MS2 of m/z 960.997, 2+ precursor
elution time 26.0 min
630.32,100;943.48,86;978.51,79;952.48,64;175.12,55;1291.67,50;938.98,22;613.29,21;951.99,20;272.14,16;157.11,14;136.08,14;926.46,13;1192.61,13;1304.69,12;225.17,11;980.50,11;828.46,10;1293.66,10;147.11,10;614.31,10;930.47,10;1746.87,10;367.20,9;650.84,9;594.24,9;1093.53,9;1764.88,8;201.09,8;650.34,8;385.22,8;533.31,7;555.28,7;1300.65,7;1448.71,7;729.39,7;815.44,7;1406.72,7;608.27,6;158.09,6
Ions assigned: b6 at 630.32 | b9 at 943.48 | y9 at 978.51 | prec-NH3^2+ at 952.48 | y1 at 175.12 | y12 at 1291.67 | b6-NH3 at 613.29 | prec-H2O^2+ at 951.99 | y2-NH3 at 272.14 | y1-H2O at 157.11 | b9-NH3 at 926.46 | y11 at 1192.61 | b8 at 828.46 | b17 at 1746.87 | b13-H2O^2+ 13C at 650.84 | y10 at 1093.53 | y17 at 1764.88 | b13-H2O^2+ at 650.34 | y3-NH3 at 385.22 | b13-NH3 at 1300.65 | b14 at 1448.71 | b7 at 729.39 | y1-NH3 at 158.09
Candidate: RLSGTDVVDTTATMALNR
Conf.: probable, 90%
Modified residues: none; Formula: C78H137N25O29S; Calculated monoisotopic mass: 1919.9735 Da; Share of listed intensity explained: 79%; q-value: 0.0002; Taxon: Nitrospira moscoviensis; Observed mass: 1919.979 Da; Order not shown by the fragments: L2-D6, T10-M14, A15-N17

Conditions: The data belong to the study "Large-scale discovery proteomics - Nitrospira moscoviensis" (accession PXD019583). This one is from Nitrospira moscoviensis. Conditions of this sample: strain: M-1; genome: NZ_CP011801.1; material: cells; medium: NOB mineral salts medium with nitrite; setting: membrane bioreactor, steady state; extract: membrane protein fraction (DDM solubilised). The proteins underwent trypsin digestion. What were the spectra measured on? Q Exactive.